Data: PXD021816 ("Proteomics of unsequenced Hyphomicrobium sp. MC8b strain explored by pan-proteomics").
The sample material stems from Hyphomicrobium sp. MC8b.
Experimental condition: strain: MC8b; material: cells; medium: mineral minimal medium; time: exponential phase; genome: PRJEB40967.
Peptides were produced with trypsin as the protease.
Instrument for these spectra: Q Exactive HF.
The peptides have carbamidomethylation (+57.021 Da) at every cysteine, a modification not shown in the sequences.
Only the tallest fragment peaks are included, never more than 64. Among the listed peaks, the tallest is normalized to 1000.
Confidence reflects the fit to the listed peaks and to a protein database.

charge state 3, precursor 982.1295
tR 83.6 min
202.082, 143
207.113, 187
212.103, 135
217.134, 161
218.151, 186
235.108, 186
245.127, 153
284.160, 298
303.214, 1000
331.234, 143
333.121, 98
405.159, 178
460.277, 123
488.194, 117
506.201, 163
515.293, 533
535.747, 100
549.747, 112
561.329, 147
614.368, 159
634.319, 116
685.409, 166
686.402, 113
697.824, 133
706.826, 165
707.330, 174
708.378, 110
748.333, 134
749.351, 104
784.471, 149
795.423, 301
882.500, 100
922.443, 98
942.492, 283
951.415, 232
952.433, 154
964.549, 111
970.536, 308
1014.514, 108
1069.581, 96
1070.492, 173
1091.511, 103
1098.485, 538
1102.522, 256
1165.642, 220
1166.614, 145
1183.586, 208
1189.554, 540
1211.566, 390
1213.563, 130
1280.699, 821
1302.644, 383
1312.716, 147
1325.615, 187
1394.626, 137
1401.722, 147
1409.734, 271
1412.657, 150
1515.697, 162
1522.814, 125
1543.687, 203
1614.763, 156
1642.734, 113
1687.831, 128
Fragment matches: 202.082 -> int NS | 207.113 -> a2 | 218.151 -> y2 | 235.108 -> b2 | 331.234 -> y3 | 333.121 -> int NSM | 460.277 -> y4 | 549.747 -> b9 2+ | 561.329 -> y5 | 697.824 -> b12-H2O 2+ | 706.826 -> b12 2+ | 707.330 -> b12 2+ 13C | 795.423 -> y7 | 942.492 -> y8 | 951.415 -> b8 | 1070.492 -> a9 | 1098.485 -> b9 | 1102.522 -> y9 | 1189.554 -> y10 | 1211.566 -> b10 | 1302.644 -> y11 | 1325.615 -> b11 | 1394.626 -> b12-H2O | 1401.722 -> y12 | 1412.657 -> b12 | 1515.697 -> a13 | 1543.687 -> b13
Candidate peptides:
#1 YADTTRENFINSMVISCFSFTEIAK (firm)
Mods: only the fixed ones
Molecular formula: C130H198N32O42S2
Share of listed intensity explained: 44%
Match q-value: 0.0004
Precursor neutral mass: 2943.367 Da
Order not shown by the fragments: Y1-A2, D3-N8, S19-F20, A24-K25